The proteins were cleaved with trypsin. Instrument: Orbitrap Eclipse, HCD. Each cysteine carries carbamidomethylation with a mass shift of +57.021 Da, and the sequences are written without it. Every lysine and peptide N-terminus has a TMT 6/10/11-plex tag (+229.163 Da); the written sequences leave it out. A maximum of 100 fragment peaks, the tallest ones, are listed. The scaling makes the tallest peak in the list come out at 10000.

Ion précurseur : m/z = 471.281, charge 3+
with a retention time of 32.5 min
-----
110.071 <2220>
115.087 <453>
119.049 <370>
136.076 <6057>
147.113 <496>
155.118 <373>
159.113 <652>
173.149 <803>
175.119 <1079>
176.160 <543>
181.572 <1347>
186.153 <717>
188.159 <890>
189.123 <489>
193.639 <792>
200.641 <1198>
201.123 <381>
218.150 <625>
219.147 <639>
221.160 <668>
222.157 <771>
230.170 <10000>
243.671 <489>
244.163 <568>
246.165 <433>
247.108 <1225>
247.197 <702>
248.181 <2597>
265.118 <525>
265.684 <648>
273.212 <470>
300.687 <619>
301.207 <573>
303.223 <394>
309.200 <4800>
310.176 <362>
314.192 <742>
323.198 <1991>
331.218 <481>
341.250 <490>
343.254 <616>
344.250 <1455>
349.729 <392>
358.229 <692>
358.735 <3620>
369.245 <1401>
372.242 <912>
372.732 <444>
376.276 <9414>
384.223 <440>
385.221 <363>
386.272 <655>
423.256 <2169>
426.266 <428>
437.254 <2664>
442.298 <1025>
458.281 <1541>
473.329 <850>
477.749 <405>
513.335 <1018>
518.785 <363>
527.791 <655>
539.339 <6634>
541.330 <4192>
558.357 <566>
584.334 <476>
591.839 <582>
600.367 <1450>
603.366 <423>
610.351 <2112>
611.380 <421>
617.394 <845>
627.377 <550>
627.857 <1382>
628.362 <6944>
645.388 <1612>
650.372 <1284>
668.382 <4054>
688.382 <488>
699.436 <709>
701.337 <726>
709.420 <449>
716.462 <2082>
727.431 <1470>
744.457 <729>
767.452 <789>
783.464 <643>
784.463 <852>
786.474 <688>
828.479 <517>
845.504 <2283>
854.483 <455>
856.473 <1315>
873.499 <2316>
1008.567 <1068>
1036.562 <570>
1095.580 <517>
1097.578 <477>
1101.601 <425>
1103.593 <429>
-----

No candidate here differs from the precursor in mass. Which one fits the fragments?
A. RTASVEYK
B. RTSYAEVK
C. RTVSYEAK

A, RTASVEYK.

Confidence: 99%
What each peak is:
- immonium Y, 136.076
- b1^2+, 193.639
- cleaved tag, 230.170
- b2^2+, 244.163
- b4-H2O^2+, 314.192
- b4^2+, 323.198
- b5^2+, 372.732
- y1, 376.276
- b1, 386.272
- b6^2+, 437.254
- b7^2+, 518.785
- y2, 539.339
- b3-NH3, 541.330
- b3, 558.357
- a4, 617.394
- b4-H2O, 627.377
- b4-NH3, 628.362
- b4, 645.388
- y3-H2O, 650.372
- y3, 668.382
- a5, 716.462
- b5-NH3, 727.431
- b5, 744.457
- y4, 767.452
- a6, 845.504
- y5, 854.483
- b6-NH3, 856.473
- b6, 873.499
- a7, 1008.567
- b7, 1036.562